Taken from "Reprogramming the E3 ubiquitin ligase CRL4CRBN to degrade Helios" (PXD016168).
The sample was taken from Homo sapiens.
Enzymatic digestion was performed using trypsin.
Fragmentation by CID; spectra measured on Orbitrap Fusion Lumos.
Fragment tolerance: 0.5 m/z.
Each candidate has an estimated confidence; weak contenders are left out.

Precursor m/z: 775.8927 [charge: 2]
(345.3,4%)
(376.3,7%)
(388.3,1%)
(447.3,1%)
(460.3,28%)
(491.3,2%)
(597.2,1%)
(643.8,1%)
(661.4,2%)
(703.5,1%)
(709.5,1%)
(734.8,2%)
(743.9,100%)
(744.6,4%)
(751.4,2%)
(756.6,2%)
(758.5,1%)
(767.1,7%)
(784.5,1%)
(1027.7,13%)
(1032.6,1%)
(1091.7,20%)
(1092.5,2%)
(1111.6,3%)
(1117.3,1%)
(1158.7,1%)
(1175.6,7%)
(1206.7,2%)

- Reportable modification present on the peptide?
  Yes. To be listed: a TMT 6/10/11-plex tag on the N-terminus, oxidation on M6 and a TMT 6/10/11-plex tag on K9.

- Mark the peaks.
  376.3 [y1+ +K(tmt)] | 1091.7 [y7+] | 345.3 [b1+ +(tmt)-D] | 460.3 [b2+ +D] | 784.5 [b5+ +PQV] | 1175.6 [b8+ +M(ox)ED] | 767.1 [prec-H2O++] | 1092.5 [y7+ isotope]

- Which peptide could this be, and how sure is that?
  (tmt)-DDPQVM(ox)EDK(tmt), firm, 99%

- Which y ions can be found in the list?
  y1 and y7.

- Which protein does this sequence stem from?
  Proline-rich protein 3 (PRR3, P79522), residues 147 to 155.

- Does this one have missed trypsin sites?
  No missed cleavages.

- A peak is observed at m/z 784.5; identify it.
  m/z 784.5 = b5+; the first 5 residues (DDPQV), charge 1+.